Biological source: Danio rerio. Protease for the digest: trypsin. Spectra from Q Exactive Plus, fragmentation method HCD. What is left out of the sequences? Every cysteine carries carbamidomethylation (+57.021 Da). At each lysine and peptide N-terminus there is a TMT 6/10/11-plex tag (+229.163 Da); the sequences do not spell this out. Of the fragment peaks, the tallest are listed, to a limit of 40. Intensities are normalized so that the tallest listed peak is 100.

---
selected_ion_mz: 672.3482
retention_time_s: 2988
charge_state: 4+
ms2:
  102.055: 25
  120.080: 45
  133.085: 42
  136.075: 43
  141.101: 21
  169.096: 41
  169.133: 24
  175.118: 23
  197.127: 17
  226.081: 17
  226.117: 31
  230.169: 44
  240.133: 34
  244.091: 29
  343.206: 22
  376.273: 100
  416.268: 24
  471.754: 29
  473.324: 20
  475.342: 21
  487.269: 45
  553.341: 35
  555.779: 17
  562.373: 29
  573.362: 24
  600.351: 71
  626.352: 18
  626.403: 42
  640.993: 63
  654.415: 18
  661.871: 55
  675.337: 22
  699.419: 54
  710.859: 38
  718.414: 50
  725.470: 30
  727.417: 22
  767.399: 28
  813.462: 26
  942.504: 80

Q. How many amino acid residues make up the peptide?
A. It has 21 residues.

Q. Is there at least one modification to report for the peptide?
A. Yes, it is modified: phosphorylation on S12 and phosphorylation on S16.

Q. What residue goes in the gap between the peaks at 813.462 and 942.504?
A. The distance between the peaks is 129.042, which fits the residue mass of glutamate (E), 129.043.

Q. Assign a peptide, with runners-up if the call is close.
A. QEIVNELLAAVS[Phospho]PHRS[Phospho]PLPAR [99%]

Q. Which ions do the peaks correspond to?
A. 175.118: y1, 343.206: y3, 553.341: y5, 555.779: y9++, 487.269: b2, 600.351: b3, 699.419: b4, 813.462: b5, 942.504: b6, 675.337: y12-H3PO4++, 710.859: y13-H3PO4++, 767.399: y14-H3PO4++, 102.055: imm(E), 230.169: cleaved tag

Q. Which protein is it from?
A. Protein ITPRID2 isoform X1 (itprid2, A0AC58GHL7), residues 1250 to 1270.

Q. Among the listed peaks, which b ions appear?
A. b2, b3, b4, b5 and b6.

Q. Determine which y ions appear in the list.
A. y1, y3, y5 and y9.

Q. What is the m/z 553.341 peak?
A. m/z 553.341: y5, the last 5 residues (PLPAR), charge 1+.